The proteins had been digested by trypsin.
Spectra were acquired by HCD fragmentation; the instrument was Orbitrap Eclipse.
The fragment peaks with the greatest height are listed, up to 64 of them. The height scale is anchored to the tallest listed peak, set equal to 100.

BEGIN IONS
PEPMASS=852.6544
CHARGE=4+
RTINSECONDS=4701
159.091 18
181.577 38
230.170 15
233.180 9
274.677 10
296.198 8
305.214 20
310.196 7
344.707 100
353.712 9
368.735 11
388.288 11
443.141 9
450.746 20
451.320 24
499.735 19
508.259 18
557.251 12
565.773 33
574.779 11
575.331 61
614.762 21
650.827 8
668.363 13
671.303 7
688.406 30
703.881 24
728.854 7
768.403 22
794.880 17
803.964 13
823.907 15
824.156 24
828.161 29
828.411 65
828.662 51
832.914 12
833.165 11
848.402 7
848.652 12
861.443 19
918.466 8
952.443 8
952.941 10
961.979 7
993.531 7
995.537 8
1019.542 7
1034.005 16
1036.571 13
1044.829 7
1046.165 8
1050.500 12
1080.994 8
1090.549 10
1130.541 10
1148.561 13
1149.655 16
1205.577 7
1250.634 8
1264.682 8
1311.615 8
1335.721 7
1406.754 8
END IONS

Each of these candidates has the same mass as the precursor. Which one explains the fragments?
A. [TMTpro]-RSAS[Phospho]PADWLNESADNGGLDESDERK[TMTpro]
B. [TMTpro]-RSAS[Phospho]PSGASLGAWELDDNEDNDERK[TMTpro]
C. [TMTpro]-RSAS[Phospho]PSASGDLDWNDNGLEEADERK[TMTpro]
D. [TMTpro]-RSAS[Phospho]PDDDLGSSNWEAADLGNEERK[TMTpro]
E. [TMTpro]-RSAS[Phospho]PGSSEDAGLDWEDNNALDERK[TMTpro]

D fits best. Per candidate, the matched b and y ions number 5 for A, 5 for B, 5 for C, 24 for D and 7 for E.

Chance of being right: 0.99
Annotation: 451.32 (y1); 368.74 (y3^2+); 1036.57 (y6); 1149.66 (y7); 575.33 (y7^2+); 1264.68 (y8); 1335.72 (y9); 668.36 (y9^2+); 1406.75 (y10); 703.88 (y10^2+); 768.40 (y11^2+); 861.44 (y12^2+); 918.47 (y13^2+); 961.98 (y14^2+); 1034.01 (y16^2+); 1090.55 (y17^2+); 1205.58 (y19^2+); 1311.62 (y21^2+); 274.68 (b2^2+); 310.20 (b3^2+); 499.74 (b6^2+); 557.25 (b7^2+); 614.76 (b8^2+); 671.30 (b9^2+); 1019.54 (y6-NH3); 688.41 (b4-H3PO4); 344.71 (b4-H3PO4^2+); 450.75 (b6-H3PO4^2+); 508.26 (b7-H3PO4^2+); 1130.54 (b8-H3PO4); 565.77 (b8-H3PO4^2+); 650.83 (b10-H3PO4^2+); 794.88 (b13-H3PO4^2+); 952.44 (b15-H3PO4^2+); 1080.99 (b18-H3PO4^2+); 828.16 (p-H3PO4^4+); 848.40 (p-NH3^4+); 443.14 (int(PDDD)); 159.09 (Imm-W); 305.21 (whole tag); 828.41 (p-H3PO4^4+ isotope); 828.66 (p-H3PO4^4+ 2nd isotope); 848.65 (p-NH3^4+ isotope); 952.94 (b15-H3PO4^2+ isotope)